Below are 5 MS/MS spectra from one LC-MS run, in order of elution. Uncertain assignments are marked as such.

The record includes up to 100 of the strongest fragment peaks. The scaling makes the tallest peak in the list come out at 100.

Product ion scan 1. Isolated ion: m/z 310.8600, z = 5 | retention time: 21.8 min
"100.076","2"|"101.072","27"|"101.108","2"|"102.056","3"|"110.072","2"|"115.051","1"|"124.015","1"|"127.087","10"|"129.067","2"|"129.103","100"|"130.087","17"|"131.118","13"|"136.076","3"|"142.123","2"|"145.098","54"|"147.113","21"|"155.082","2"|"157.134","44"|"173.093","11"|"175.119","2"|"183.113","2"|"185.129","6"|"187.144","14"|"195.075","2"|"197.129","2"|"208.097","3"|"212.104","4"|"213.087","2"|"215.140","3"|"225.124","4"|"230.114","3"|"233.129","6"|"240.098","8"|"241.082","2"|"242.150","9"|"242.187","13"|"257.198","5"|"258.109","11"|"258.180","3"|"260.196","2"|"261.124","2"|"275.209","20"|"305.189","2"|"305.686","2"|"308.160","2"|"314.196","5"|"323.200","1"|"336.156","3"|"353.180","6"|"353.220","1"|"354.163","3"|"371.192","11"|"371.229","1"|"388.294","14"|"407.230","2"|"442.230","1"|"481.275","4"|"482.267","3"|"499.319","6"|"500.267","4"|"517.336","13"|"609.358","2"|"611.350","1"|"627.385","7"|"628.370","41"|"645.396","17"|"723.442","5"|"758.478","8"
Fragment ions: nothing assigned
Putative IDs: unassigned

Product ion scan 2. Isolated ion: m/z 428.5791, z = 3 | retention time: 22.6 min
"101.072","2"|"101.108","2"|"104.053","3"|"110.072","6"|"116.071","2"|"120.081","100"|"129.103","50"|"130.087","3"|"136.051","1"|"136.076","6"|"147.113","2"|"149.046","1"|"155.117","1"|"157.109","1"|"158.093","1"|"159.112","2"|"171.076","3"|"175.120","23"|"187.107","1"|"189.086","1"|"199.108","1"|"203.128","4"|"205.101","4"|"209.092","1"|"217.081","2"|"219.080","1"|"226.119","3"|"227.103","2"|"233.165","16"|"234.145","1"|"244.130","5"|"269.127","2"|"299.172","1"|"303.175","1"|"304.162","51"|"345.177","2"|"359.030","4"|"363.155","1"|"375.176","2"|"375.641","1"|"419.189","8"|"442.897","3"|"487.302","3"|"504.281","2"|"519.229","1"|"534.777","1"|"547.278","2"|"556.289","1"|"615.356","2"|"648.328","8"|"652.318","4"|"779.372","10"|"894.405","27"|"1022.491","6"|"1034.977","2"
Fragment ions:
m/z 175.120: y1 +R
m/z 303.175: y2 +Q
m/z 487.302: y4 +AL
m/z 615.356: y5 +Q
m/z 556.289: b5
m/z 157.109: y1-H2O
m/z 158.093: y1-NH3
m/z 226.119: b2-NH3
m/z 101.108: a1
m/z 101.072: Q immonium
Putative IDs:
1. KNAQNLQALQR, 85%
Looks chimeric with: FIKDMTKDER, 3+, precursor 428.22. Ions: y2 304.162, y3 419.189, b4 504.281, y6 779.372, y7 894.405, y8 1022.491

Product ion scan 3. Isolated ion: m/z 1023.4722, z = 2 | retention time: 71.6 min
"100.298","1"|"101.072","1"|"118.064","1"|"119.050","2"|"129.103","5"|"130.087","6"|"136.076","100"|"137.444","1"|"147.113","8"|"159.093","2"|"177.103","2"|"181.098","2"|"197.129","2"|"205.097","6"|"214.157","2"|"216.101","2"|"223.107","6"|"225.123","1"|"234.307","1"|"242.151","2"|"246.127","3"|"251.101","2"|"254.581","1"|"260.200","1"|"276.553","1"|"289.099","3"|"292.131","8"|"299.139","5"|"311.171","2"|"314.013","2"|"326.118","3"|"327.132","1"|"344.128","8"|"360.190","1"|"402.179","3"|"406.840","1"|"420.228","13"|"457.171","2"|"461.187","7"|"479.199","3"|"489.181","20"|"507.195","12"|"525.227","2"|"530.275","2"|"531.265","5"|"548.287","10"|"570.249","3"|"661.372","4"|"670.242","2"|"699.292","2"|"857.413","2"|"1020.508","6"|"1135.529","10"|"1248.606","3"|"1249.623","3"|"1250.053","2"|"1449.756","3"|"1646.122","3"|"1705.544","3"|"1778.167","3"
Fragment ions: nothing assigned
Putative IDs: no peptide assigned

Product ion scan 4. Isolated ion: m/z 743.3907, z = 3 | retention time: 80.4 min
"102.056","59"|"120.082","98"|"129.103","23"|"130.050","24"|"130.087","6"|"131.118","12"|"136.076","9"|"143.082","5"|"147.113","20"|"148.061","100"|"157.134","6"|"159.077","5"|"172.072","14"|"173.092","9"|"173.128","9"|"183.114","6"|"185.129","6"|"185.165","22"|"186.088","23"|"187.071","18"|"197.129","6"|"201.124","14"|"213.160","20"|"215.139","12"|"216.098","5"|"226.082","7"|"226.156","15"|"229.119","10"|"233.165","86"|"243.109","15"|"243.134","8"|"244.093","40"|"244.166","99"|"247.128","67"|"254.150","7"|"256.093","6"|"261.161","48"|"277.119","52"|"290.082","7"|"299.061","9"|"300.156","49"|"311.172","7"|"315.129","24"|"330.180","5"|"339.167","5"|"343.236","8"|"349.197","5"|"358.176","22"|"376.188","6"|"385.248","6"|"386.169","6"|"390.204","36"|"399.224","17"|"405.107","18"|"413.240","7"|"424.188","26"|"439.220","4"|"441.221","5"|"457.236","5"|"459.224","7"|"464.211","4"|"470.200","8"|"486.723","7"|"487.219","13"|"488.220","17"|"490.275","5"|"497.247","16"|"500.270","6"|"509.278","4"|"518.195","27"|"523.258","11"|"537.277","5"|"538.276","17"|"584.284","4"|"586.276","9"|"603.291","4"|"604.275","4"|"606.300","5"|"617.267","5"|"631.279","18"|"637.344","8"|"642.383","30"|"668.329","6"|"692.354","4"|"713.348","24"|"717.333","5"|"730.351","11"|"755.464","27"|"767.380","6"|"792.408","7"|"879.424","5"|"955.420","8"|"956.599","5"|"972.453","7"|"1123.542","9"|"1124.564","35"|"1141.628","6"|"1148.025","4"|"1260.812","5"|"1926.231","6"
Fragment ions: nothing assigned
Putative IDs: none found
A peptide near this m/z would explain some peaks: LC(cam)EDLVGNAIDASIIGEIVPK, 3+, precursor 742.73. Ions: y1 147.113, y2 244.166, y3 343.236, b4 518.195, b5 631.279, y6 642.383, y7 755.464

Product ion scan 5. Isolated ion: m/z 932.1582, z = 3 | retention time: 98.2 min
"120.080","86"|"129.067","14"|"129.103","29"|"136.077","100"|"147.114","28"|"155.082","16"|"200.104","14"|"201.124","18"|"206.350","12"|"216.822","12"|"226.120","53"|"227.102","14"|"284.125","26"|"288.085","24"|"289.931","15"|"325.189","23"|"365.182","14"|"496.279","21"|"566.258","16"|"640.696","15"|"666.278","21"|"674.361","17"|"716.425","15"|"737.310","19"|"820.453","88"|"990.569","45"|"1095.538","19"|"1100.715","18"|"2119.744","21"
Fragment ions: nothing assigned
Putative IDs: no confident match

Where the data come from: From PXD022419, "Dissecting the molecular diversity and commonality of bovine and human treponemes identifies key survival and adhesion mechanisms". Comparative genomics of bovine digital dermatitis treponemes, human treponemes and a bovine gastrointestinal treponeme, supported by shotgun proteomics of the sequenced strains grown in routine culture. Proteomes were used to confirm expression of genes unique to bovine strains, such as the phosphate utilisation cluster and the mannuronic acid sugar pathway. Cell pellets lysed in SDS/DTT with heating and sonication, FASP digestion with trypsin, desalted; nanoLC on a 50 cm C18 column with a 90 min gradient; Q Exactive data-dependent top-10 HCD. Experimental condition: material: cell pellet. Proteins were subjected to digestion with trypsin. Note that the instrument was Q Exactive.